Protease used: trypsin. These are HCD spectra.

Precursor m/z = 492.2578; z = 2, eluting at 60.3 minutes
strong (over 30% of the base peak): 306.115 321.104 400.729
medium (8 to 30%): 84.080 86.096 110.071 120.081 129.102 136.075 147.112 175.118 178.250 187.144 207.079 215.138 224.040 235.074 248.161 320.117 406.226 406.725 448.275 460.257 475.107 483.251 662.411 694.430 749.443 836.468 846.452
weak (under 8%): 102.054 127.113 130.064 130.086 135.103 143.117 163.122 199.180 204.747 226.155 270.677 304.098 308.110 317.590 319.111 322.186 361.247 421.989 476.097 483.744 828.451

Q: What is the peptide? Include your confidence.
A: M(ox)SSTLSLTK
How sure: high
Other candidates: none found

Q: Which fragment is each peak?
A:
129.102 → y1-H2O
147.112 → y1
86.096 → immonium L/I
749.443 → y7
235.074 → b2
248.161 → y2
662.411 → y6
448.275 → y4
836.468 → y8
460.257 → prec-CH4SO(2+)
207.079 → a2
84.080 → immonium K-NH3
483.251 → prec-H2O(2+)
361.247 → y3
304.098 → b3-H2O
483.744 → prec-NH3(2+)
130.086 → y1-NH3